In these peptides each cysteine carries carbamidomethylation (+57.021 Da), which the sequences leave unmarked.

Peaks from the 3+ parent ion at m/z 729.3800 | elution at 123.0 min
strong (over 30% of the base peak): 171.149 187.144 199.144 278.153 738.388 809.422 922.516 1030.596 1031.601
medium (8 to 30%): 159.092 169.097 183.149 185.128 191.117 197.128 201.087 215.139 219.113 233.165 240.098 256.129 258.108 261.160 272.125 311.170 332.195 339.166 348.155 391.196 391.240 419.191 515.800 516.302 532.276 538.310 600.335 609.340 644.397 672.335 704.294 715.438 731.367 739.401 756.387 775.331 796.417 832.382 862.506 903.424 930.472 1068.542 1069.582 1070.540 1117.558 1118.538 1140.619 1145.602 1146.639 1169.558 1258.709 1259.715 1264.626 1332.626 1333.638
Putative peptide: TLKPGTMSTEAFLAEAFIMK (confidence 0.99)
Mods: none
Formula: C99H160N22O29S2
Monoisotopic mass: 2185.1163 Da
Precursor mass error: +0.9 ppm
Share of listed intensity explained: 36%
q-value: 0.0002
Organism: Mytilus edulis
Observed mass: 2185.118 Da
Residues whose order the peaks leave open: T1-L2, K3-E10, M19-K20
Interpreted peaks:
278.153 → y2
391.240 → y3
538.310 → y4
609.340 → y5
738.388 → y6
809.422 → y7
922.516 → y8
1069.582 → y9
1140.619 → y10
215.139 → b2
1117.558 → b11
1264.626 → b12
197.128 → b2-H2O
187.144 → a2
256.129 → internal-PGT
272.125 → internal-AEA
332.195 → internal-AFL
348.155 → internal-EAF
419.191 → internal-AEAF
Probable co-eluting peptide: VVLDPAFAGLDIVK, charge 2, m/z 728.92; its peaks: b2 199.144, y6 644.397, y7 715.438, y8 862.506, y10 1030.596, y12 1258.709

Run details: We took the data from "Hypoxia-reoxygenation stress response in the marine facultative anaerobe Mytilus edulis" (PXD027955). The sample was prepared from Mytilus edulis. Protein digestion was performed with trypsin. The instrument used was Q Exactive.